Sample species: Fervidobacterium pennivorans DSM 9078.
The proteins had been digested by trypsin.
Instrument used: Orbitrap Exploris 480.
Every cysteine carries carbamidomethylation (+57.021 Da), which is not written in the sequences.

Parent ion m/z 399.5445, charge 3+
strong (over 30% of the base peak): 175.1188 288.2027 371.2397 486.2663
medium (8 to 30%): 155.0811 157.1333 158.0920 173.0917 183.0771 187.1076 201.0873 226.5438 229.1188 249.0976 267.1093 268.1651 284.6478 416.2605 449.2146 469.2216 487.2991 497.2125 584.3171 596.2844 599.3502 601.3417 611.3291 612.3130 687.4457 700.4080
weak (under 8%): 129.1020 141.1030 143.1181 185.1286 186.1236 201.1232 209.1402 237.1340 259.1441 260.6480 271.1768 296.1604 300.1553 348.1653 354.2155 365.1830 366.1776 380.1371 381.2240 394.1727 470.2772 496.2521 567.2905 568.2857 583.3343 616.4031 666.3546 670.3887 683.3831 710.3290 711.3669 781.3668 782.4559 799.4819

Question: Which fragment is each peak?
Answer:
175.12: y_1 +R
288.20: y_2 +L
416.26: y_3 +Q
487.30: y_4 +A
601.34: y_5 +N
700.41: y_6 +V
799.48: y_7 +V
497.21: b_4
596.28: b_5 +V
710.33: b_6 +N
781.37: b_7 +A
158.09: y_1-NH3
271.18: y_2-NH3
470.28: y_4-NH3
584.32: y_5-NH3
683.38: y_6-NH3
782.46: y_7-NH3
380.14: b_3-H2O
469.22: a_4
348.17: int(EHV-H2O)
366.18: int(EHV)

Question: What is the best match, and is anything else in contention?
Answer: MEHVVNAQLR
Certainty: 99%